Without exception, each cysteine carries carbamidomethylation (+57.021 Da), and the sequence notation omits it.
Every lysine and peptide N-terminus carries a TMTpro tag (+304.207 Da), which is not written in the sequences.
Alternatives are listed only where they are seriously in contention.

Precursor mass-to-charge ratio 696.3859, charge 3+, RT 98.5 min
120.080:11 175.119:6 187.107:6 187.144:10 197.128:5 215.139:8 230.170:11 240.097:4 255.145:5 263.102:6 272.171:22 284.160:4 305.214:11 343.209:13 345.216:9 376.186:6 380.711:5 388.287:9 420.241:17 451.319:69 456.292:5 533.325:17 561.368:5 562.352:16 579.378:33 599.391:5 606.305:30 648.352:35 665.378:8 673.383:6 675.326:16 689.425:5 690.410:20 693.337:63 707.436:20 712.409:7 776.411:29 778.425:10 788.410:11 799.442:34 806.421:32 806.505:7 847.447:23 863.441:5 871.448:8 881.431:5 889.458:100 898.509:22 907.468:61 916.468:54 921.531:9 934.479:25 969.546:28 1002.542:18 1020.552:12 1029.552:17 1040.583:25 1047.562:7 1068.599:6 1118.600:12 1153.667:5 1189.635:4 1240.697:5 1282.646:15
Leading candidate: DLDQASLAAVSQQLAPR
Certainty: 99%
Other candidates: nothing close
Modifications: only the fixed ones
Calculated mass: 2086.1343 Da
Backbone bonds with an ion: 15 of 16
Species: Mus musculus
Order not fixed by the main ion series: none
Peaks accounted for: y1 at 175.119, y2-NH3 at 255.145, y2 at 272.171, whole tag at 305.214, y3 at 343.209, b1 at 420.241, y4 at 456.292, b2 at 533.325, b3 at 648.352, y6 at 712.409, b4 at 776.411, y7 at 799.442, b5 at 847.447, y8 at 898.509, b6-H2O at 916.468, b6 at 934.479, y9 at 969.546, b7-H2O at 1029.552, y10 at 1040.583, b7 at 1047.562, b8 at 1118.600, y11 at 1153.667, b9 at 1189.635, y12 at 1240.697

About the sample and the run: Species sampled: Mus musculus. Sample conditions: material: chondrocytes; extract: phosphopeptide enriched (Fe-NTA); fraction: 02. Proteolysis: trypsin. Data acquired on Orbitrap Fusion Lumos.